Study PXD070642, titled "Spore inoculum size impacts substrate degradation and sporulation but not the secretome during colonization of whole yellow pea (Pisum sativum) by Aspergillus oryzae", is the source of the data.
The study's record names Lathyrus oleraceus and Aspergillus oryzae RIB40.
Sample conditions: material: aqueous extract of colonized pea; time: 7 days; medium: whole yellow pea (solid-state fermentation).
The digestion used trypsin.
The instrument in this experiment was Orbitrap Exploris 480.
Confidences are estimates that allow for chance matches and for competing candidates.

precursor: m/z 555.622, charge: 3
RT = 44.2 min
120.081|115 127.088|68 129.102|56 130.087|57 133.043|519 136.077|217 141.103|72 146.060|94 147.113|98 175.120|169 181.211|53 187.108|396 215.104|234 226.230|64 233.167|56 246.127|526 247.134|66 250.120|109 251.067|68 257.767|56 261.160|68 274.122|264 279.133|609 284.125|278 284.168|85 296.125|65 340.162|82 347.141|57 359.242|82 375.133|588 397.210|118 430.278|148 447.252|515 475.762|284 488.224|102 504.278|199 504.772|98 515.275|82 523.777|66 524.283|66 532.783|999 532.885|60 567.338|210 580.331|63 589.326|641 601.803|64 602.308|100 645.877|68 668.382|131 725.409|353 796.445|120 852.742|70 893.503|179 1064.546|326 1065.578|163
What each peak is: 175.120 -> y1 +R, 359.242 -> y3 +AI, 430.278 -> y4 +A, 567.338 -> y5 +H, 284.168 -> y5++, 668.382 -> y6 +T, 725.409 -> y7 +G, 796.445 -> y8 +A, 893.503 -> y9 +P, 447.252 -> y9++, 475.762 -> y10++ +G, 504.278 -> y11++ +G, 1064.546 -> y12 +G, 532.783 -> y12++, 589.326 -> y13++ +I, 645.877 -> y14++ +I, 215.104 -> b2 +DV, 375.133 -> b3 +C(cam), 488.224 -> b4 +I, 523.777 -> y12-H2O++, 580.331 -> y13-H2O++, 187.108 -> a2, 347.141 -> a3, 246.127 -> internal C(cam)I-CO, 274.122 -> internal C(cam)I, 133.043 -> imm. C(cam), 524.283 -> y12-H2O++ 13C
Proposed sequence: DVC(cam)IIGGGPAGTHAAIR
Confidence: 0.99
Also possible: nothing close
Mods: carbamidomethylation on C3
Chemical formula: C70H117N23O22S
Calculated monoisotopic mass: 1663.8464 Da
Explained intensity: 70%
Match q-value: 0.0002
Source protein: DNA, SC020 (AO090020000381, Q2U4D9)
Residues: 45-61
Protein's organism: Aspergillus oryzae
Observed mass: 1663.844 Da
Order taken from the database: D1-V2, A15-I16